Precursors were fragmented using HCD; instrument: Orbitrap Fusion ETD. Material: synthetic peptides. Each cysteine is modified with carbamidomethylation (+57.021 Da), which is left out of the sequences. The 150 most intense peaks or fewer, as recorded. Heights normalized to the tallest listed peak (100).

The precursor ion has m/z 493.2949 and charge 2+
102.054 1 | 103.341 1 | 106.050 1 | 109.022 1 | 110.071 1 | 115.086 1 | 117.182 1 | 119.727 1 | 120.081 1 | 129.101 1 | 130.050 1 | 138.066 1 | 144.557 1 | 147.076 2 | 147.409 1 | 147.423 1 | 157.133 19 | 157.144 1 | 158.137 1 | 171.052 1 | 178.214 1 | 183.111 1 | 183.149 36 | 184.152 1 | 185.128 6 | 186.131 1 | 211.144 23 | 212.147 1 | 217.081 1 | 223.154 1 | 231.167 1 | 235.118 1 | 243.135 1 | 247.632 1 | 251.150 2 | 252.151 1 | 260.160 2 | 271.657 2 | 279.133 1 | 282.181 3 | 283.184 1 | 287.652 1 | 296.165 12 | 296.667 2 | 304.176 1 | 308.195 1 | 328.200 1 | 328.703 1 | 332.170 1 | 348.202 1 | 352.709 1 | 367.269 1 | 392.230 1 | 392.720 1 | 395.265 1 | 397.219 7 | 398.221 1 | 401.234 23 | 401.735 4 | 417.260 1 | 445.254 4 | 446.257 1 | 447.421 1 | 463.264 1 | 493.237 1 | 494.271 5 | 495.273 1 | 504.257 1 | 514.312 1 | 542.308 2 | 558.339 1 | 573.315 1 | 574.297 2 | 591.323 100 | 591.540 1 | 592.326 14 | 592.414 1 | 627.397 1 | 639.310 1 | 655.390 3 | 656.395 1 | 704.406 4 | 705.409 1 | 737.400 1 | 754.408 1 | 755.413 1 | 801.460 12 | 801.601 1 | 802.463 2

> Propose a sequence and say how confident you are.
* ALPLPPHLQ	99%

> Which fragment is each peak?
[(147.076, "y1"), (260.160, "y2"), (397.219, "y3"), (591.323, "y5"), (296.165, "y5(2+)"), (704.406, "y6"), (352.709, "y6(2+)"), (801.460, "y7"), (401.234, "y7(2+)"), (185.128, "b2"), (282.181, "b3"), (395.265, "b4"), (130.050, "y1-NH3"), (243.135, "y2-NH3"), (574.297, "y5-NH3"), (287.652, "y5-NH3(2+)"), (392.720, "y7-NH3(2+)"), (157.133, "a2"), (367.269, "a4"), (183.149, "internal-LP-CO"), (211.144, "internal-LP"), (223.154, "internal-HL-CO"), (235.118, "internal-PH"), (251.150, "internal-HL"), (308.195, "internal-PLP"), (332.170, "internal-PPH"), (348.202, "internal-PHL"), (445.254, "internal-LPPH"), (542.308, "internal-PLPPH"), (655.390, "internal-PLPPHL"), (110.071, "immonium H"), (158.137, "a2 isotope"), (184.152, "internal-LP-CO isotope"), (186.131, "b2 isotope"), (212.147, "internal-LP isotope"), (252.151, "internal-HL isotope"), (283.184, "b3 isotope"), (296.667, "y5(2+) isotope"), (398.221, "y3 isotope"), (401.735, "y7(2+) isotope"), (446.257, "internal-LPPH isotope"), (592.326, "y5 isotope"), (656.395, "internal-PLPPHL isotope"), (705.409, "y6 isotope"), (802.463, "y7 isotope")]

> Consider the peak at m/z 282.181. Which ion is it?
Ion b3 is the peak at m/z 282.181: the first 3 residues (ALP), charge 1+.

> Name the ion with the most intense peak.
m/z 591.323 corresponds to y5, i.e. the last 5 residues (PPHLQ), charge 1+.

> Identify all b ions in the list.
b2, b3 and b4.

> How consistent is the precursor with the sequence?
Calculated m/z 493.2951 implies an error of -0.4 ppm.